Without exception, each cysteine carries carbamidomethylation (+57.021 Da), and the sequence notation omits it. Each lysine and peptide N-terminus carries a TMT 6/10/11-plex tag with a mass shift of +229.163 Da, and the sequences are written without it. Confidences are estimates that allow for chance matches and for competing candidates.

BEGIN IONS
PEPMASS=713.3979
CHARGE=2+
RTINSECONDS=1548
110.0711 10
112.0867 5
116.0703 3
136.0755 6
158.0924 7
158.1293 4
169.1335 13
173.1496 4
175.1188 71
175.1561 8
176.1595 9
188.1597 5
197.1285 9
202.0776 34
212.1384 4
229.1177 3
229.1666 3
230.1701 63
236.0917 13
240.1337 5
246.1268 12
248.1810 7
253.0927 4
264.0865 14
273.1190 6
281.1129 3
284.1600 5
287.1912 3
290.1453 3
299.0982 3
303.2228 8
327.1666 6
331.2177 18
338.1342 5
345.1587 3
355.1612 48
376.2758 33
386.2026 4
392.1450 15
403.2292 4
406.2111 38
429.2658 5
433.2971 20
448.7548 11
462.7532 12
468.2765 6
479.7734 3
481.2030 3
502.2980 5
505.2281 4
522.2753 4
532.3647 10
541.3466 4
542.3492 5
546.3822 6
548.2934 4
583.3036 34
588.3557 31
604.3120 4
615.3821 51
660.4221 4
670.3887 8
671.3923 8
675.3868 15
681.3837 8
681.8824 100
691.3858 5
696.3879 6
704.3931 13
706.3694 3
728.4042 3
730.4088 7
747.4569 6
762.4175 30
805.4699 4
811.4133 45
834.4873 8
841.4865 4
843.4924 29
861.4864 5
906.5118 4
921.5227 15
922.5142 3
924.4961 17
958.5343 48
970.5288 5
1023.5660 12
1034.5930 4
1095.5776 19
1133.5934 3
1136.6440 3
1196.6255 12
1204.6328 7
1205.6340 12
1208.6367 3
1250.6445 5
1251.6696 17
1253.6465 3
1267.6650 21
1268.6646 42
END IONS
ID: THDIDIVIDR
P(correct): 0.99
Not ruled out: none
Mods: only the fixed ones; Formula: C59[13C]4H105N16[15N]O20; Monoisotopic mass: 1424.7826 Da; Precursor mass error: -1.0 ppm; Matched intensity: 40%; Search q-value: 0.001; Measured neutral mass: 1424.781 Da; Order not shown by the fragments: none
Fragment assignments:
immonium H: 110.0711
immonium R-NH3: 112.0867
y1-NH3+: 158.0924
y1+: 175.1188
tag ion: 230.1701
y2-NH3+: 273.1190
y2+: 290.1453
a1+: 303.2228
b1+: 331.2177
y3-NH3+: 386.2026
y3+: 403.2292
b5++: 406.2111
b6++: 462.7532
b2+: 468.2765
internal HDID: 481.2030
y4+: 502.2980
y9++: 548.2934
b3+: 583.3036
y5+: 615.3821
b4+: 696.3879
parent-H2O++: 704.3931
y6+: 730.4088
b5+: 811.4133
y7+: 843.4924
b6+: 924.4961
b7+: 1023.5660
y9+: 1095.5776
b8+: 1136.6440
b9+: 1251.6696

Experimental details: The sample was taken from Chryseobacterium sp. P567. Protease: trypsin. Acquired on Orbitrap Exploris 480 with HCD.